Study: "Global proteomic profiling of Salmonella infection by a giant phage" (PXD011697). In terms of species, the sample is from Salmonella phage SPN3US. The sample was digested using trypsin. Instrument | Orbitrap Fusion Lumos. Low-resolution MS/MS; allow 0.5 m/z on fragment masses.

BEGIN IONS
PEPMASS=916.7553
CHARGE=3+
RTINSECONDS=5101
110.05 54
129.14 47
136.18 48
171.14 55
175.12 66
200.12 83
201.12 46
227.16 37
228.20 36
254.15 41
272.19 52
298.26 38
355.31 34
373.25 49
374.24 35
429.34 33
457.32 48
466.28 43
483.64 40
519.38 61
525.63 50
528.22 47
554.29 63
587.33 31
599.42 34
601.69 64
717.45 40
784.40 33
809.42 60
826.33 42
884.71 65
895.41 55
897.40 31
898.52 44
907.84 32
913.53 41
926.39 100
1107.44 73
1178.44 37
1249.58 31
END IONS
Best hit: TMSHAAQVASAM[Oxidation]ILAAAGHEDDFMTR - 0.99
PTMs: oxidation on M12
Chemical formula: C114H182N34O39S3
Calculated mass: 2747.2466 Da
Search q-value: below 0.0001
From protein: Putative major capsid protein (SPN3US_0075, G5DEG8)
Position in protein: 68-93
Species: Salmonella phage
Precursor neutral mass: 2747.244 Da
Order not fixed by the main ion series: T1-A5, A6-V8, S10-M12, L14-A15, G18-H19, F23-T25
Identified fragments: y17²⁺ 926.39; y9 1107.44; y1 175.12; b12²⁺ 601.69; y4 554.29; imm. H 110.05; b4 or y7²⁺ 457.32; b5 528.22; b8 826.33; y7 913.53; y13²⁺ 717.45; y10 1178.44; y6 784.40; b9 897.40; y11 1249.58